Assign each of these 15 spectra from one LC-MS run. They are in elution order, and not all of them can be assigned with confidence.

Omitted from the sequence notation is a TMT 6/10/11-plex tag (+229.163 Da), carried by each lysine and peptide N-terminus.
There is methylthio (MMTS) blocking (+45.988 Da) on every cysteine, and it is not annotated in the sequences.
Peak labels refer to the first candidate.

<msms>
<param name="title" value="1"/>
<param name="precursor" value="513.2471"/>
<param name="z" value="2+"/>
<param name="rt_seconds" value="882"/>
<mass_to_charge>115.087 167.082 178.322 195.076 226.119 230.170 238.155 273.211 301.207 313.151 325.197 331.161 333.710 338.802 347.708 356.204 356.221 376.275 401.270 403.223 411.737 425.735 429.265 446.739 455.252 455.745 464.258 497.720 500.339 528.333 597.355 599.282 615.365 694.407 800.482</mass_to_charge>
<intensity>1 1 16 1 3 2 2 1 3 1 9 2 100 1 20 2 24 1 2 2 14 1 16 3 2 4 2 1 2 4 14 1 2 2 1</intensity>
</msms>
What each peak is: 230.17 intact tag, 273.21 a(1)+, 301.21 b(1)+, 313.15 y(3)-H2O+, 331.16 y(3)+, 401.27 a(2)+, 429.27 b(2)+, 464.26 parent-H3PO4++, 500.34 a(3)+, 528.33 b(3)+, 597.36 b(4)-H3PO4+, 694.41 b(5)-H3PO4+
Interpretation: AQVS[Phospho]PQS, low

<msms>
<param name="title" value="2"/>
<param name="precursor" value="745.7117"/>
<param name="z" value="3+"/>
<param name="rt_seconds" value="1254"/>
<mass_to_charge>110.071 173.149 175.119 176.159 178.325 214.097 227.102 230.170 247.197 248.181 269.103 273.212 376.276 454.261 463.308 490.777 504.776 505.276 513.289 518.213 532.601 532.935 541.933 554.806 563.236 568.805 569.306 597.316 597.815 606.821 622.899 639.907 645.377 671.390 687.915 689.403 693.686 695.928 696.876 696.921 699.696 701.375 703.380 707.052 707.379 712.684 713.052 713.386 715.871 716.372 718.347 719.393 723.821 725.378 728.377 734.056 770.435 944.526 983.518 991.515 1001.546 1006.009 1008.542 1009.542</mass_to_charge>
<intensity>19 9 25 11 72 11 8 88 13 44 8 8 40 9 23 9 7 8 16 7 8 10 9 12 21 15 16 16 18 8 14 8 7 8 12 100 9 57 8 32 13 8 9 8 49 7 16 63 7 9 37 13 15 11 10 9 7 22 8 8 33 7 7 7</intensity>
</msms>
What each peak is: 110.07 imm H, 230.17 intact tag, 376.28 y(1)+, 463.31 y(2)+, 504.78 b(7)-H3PO4++, 505.28 b(7)-H3PO4++ 13C, 568.81 b(8)-H3PO4++, 569.31 b(8)-H3PO4++ 13C, 597.32 b(9)-H3PO4++, 597.82 b(9)-H3PO4++ 13C, 671.39 y(4)-H2O+, 689.40 y(4)+, 713.05 parent-H3PO4+++, 770.44 b(5)-H3PO4+, 944.53 y(7)+, 1001.55 y(8)+, 1008.54 b(7)-H3PO4+, 1009.54 b(7)-H3PO4+ 13C
Interpretation: RVSS[Phospho]ETHQGPGTPESK, very low / RVSSET[Phospho]HQGPGTPESK, very low / RVS[Phospho]SETHQGPGTPESK, very low

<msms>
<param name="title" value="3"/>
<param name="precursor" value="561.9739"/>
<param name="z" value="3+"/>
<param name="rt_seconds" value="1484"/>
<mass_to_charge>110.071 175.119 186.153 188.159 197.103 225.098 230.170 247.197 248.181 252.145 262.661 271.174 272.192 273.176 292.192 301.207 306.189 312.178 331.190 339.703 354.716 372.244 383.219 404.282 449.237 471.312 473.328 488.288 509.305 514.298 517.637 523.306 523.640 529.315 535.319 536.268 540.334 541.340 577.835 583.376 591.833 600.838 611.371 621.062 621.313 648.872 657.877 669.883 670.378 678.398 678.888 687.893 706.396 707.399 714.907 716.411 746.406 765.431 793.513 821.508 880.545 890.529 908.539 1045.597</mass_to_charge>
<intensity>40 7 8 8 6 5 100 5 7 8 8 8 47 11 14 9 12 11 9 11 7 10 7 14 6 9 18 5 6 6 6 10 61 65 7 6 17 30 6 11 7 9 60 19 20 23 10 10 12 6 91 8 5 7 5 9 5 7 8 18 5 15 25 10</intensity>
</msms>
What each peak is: 175.12 y(1)+, 230.17 intact tag, 301.21 b(1)+, 372.24 b(2)+, 488.29 y(8)++, 529.32 parent-H3PO4+++, 611.37 b(5)-H3PO4+, 746.41 b(12)-H2O++
Interpretation: AAGS[Phospho]LPGTYILRR, low

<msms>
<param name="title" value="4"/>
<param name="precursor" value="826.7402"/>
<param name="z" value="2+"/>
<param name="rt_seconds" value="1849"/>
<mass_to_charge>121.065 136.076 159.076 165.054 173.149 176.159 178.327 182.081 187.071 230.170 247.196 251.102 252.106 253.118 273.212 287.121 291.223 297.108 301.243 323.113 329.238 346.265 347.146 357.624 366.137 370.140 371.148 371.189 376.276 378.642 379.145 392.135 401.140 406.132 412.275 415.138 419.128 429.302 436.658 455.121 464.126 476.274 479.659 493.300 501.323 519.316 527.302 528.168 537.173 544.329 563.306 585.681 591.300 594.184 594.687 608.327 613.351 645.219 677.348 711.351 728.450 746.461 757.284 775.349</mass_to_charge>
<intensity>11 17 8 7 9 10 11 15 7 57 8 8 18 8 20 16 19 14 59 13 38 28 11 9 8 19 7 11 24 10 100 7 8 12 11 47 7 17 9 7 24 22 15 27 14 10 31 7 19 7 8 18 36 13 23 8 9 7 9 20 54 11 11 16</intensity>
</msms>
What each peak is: no assignments
Interpretation: none found

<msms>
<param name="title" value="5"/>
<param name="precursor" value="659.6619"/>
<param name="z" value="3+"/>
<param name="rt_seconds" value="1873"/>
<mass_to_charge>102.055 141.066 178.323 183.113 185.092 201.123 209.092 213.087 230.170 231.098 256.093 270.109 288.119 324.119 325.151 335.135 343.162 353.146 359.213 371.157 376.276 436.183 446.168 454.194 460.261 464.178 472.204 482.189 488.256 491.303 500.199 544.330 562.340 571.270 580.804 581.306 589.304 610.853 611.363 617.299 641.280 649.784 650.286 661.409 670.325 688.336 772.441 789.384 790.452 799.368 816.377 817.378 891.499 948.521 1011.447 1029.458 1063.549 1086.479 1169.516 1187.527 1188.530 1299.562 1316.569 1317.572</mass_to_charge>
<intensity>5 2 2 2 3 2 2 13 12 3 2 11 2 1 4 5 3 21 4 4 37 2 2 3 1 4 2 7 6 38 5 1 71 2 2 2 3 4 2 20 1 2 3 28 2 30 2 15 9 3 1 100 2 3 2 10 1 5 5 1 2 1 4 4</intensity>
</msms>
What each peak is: no assignments
Interpretation: not identified
Some peaks fit a peptide that may have been co-isolated: EEQAEPDGTEVADK/3 at m/z 659.33, with 376.28 y(1)+, 488.26 b(2)+, 491.30 y(2)+, 562.34 y(3)+, 661.41 y(4)+, 790.45 y(5)+, 891.50 y(6)+, 948.52 y(7)+, 1063.55 y(8)+

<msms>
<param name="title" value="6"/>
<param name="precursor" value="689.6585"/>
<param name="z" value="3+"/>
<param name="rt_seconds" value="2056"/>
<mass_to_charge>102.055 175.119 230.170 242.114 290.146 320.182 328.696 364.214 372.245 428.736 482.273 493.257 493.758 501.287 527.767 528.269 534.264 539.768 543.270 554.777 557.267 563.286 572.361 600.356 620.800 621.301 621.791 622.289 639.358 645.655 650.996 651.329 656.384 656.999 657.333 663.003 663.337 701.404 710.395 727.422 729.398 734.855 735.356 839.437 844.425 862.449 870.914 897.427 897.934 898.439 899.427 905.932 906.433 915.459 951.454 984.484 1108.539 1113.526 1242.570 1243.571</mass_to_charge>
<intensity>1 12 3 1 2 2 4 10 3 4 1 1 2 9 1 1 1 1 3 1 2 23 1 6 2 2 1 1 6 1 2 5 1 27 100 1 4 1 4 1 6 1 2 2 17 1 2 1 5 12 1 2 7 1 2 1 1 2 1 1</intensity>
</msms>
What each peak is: no assignments
Interpretation: unknown

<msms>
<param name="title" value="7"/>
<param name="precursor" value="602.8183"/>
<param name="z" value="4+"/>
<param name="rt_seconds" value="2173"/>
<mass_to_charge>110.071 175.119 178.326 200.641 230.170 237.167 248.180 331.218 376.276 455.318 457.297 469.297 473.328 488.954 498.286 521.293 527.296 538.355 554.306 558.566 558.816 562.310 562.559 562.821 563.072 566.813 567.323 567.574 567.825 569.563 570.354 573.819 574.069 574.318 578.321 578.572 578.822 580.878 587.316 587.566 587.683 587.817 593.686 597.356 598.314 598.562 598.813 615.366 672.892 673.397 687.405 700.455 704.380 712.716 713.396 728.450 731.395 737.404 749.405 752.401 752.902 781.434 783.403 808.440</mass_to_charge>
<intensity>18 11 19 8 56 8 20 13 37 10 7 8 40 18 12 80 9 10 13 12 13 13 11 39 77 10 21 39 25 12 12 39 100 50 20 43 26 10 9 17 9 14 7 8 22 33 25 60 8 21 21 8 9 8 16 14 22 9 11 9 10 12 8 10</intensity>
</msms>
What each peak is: no assignments
Interpretation: not identified

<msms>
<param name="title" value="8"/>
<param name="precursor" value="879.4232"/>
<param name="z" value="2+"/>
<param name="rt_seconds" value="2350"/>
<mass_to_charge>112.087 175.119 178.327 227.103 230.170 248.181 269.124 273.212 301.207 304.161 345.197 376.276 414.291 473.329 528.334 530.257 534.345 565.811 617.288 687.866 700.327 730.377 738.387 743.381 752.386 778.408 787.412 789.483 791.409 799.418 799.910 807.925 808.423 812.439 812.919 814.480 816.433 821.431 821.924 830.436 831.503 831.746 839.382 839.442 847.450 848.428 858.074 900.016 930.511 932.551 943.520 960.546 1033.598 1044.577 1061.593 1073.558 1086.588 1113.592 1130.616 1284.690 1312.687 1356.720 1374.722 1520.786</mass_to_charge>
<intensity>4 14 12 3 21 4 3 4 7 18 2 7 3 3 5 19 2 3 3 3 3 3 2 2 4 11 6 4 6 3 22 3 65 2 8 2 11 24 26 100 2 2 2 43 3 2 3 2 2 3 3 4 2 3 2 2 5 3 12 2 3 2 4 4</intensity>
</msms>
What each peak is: no assignments
Interpretation: unknown

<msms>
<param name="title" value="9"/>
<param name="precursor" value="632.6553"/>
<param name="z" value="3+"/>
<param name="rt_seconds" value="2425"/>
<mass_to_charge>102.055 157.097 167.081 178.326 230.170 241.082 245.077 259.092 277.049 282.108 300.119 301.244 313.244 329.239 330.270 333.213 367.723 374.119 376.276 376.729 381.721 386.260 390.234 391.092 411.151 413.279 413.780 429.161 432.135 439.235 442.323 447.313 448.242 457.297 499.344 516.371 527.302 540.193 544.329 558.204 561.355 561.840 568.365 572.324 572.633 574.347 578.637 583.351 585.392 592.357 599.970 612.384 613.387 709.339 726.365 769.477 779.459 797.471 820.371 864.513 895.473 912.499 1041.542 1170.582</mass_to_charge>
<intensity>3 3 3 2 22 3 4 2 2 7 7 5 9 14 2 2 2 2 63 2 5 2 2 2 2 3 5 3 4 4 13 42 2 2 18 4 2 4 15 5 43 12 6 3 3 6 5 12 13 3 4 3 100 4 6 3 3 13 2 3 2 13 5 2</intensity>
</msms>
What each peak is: no assignments
Interpretation: unidentified

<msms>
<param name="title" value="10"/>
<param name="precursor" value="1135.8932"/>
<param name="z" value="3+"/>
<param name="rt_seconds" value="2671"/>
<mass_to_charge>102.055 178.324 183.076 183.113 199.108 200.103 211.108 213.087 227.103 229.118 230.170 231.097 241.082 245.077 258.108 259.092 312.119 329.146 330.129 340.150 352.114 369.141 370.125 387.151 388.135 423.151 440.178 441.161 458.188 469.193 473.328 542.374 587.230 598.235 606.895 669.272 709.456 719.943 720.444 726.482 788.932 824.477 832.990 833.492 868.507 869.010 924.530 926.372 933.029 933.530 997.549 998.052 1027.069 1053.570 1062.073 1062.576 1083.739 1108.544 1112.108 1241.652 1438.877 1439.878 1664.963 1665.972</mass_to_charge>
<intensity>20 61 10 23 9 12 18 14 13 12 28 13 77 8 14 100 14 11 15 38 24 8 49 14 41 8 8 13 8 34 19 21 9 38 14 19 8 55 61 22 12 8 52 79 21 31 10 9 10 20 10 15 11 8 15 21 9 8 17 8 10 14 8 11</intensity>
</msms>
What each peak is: no assignments
Interpretation: no confident match

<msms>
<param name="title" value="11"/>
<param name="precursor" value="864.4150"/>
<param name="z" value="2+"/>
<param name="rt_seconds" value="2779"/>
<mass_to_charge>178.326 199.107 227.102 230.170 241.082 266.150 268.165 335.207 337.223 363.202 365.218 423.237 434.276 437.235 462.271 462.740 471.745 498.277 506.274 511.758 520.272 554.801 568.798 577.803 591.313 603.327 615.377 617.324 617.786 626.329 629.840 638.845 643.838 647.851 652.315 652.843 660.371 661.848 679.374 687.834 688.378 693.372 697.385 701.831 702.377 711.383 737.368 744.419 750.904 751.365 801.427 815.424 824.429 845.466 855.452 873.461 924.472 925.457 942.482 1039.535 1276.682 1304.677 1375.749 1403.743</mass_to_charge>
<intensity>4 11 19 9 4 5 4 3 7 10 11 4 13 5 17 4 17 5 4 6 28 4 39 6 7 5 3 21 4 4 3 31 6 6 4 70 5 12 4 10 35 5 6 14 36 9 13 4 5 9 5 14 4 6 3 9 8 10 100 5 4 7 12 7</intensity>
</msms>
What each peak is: no assignments
Interpretation: no peptide assigned

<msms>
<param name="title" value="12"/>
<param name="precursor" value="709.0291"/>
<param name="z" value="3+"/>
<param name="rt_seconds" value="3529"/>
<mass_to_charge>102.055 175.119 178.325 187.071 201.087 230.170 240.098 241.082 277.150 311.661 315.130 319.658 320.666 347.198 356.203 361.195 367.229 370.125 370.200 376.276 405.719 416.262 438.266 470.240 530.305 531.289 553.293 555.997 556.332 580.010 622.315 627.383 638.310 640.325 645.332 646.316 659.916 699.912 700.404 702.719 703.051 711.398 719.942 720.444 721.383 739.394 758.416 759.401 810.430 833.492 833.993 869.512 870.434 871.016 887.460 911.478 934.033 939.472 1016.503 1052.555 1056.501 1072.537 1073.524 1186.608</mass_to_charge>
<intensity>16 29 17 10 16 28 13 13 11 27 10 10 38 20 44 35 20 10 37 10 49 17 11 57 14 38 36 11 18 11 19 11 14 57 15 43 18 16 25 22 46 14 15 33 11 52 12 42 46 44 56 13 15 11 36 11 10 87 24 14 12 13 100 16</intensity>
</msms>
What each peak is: no assignments
Interpretation: no reliable match
Some peaks fit a peptide that may have been co-isolated: HADSVAELGEQIDNLQR/3 at m/z 708.70, with 175.12 y(1)+, 416.26 y(3)+, 438.27 b(2)+, 530.31 y(4)+, 553.29 b(3)+, 640.33 b(4)+, 645.33 y(5)+, 739.39 b(5)+, 758.42 y(6)+, 810.43 b(6)+, 939.47 b(7)+, 1052.56 b(8)+, 1072.54 y(9)+

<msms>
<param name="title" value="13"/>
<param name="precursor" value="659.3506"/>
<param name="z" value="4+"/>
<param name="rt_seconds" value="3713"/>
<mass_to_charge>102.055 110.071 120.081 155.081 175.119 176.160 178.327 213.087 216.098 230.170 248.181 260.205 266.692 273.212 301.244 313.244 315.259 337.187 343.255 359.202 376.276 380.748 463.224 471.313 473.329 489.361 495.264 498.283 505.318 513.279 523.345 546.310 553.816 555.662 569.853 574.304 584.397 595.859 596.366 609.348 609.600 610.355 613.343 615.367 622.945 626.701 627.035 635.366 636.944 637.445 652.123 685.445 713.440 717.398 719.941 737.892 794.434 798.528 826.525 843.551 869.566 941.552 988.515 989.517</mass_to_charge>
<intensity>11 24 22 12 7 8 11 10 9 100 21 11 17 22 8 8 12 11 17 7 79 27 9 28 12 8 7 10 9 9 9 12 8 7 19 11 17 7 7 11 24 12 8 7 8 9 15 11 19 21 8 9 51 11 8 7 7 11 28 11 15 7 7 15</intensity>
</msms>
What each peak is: no assignments
Interpretation: no peptide assigned

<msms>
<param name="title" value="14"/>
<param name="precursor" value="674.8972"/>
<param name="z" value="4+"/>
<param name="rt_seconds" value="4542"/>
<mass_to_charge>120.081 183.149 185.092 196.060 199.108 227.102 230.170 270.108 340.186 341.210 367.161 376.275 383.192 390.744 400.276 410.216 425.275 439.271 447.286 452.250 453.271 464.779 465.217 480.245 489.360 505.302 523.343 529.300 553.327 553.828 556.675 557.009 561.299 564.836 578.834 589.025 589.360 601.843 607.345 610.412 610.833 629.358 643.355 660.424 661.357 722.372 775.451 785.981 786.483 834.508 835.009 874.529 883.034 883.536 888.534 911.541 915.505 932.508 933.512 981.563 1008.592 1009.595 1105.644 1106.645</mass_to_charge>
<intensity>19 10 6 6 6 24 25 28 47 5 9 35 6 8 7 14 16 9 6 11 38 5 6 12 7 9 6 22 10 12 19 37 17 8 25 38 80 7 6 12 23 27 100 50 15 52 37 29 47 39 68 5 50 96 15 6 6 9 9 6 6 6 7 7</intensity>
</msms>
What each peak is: no assignments
Interpretation: not identified

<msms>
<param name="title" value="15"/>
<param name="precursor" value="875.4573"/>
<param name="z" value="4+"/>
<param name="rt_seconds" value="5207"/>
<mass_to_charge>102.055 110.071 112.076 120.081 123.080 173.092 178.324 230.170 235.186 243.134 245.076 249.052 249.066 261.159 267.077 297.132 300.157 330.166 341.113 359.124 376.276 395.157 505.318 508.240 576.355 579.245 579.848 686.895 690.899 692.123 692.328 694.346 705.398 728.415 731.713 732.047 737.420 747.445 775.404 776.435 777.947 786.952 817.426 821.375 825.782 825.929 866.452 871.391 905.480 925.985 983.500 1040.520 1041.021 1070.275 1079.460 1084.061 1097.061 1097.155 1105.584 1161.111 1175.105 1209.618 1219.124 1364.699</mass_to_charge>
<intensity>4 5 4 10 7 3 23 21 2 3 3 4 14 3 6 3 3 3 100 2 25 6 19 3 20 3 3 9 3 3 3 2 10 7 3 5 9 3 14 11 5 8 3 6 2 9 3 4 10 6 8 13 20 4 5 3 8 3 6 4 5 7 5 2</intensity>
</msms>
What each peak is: no assignments
Interpretation: not identified

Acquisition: Species: Mus musculus. The study asks how the natural compound Corylin delays aging in mice, using proteome, phosphoproteome and lysine acetylome profiling of quadriceps, kidney and liver from male and female mice. Young, aged, and aged Corylin-treated mice are compared, with samples multiplexed by TMT 10-plex labeling alongside a pooled reference channel. These runs are the phosphoproteome part. Sample conditions: strain: C57BL/6J; material: quadriceps muscle; extract: TiO2 phosphopeptide enrichment (acetyl-lysine flow-through); sex: male; mixed groups: young, aged, aged + Corylin, pooled reference. Proteins were proteolysed with trypsin. The data come from Orbitrap Fusion Lumos.